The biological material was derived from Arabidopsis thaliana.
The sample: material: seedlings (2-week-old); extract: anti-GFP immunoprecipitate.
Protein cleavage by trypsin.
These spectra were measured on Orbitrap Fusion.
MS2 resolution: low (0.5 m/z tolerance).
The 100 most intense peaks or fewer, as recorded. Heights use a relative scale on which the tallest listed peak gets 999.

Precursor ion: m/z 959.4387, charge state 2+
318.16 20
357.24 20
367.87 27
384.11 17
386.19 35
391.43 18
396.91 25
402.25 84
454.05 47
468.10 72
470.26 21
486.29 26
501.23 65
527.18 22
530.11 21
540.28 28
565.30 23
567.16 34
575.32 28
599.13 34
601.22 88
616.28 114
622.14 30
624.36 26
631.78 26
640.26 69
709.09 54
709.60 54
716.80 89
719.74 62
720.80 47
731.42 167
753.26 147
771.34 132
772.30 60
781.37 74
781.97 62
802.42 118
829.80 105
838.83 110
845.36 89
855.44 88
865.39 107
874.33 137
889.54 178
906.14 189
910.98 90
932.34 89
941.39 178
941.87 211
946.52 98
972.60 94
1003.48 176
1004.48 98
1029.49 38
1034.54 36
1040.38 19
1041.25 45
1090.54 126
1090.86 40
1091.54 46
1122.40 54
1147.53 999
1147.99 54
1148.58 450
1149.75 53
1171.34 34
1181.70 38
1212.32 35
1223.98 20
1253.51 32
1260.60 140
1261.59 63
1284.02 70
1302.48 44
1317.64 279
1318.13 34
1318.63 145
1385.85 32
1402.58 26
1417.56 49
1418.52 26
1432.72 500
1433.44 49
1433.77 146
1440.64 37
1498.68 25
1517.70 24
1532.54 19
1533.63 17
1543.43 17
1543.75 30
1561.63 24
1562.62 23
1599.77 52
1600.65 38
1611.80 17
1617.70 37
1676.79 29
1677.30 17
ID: GLADEN(deam)GLGSNSADDVTGPK
Assignment confidence: 0.98
PTMs: deamidation on N6 | Monoisotopic mass: 1916.8599 Da | Precursor error: +1.5 ppm | Matched intensity: 55% | Bond coverage: 16 of 19 | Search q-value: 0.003 | Residues whose order the peaks leave open: G1-L2, G18-K20
Explained peaks: 357.24 = b4 | 402.25 = y4 | 486.29 = b5 | 501.23 = y5 | 601.22 = b6 | 616.28 = y6 | 640.26 = b7-H2O | 716.80 = y15²⁺ | 731.42 = y7 | 753.26 = b8-H2O | 771.34 = b8 | 772.30 = b8+i | 781.37 = y16²⁺ | 802.42 = y8 | 838.83 = y17²⁺ | 865.39 = y18-H2O²⁺ | 874.33 = y18²⁺ | 889.54 = y9 | 1003.48 = y10 | 1004.48 = y10+i | 1029.49 = b11 | 1090.54 = y11 | 1147.53 = y12 | 1260.60 = y13 | 1261.59 = y13+i | 1302.48 = b14 | 1317.64 = y14 | 1417.56 = b15 | 1418.52 = b15+i | 1432.72 = y15 | 1498.68 = b16-H2O | 1543.75 = y16-H2O | 1561.63 = y16 | 1562.62 = y16+i | 1599.77 = b17-H2O | 1617.70 = b17 | 1676.79 = y17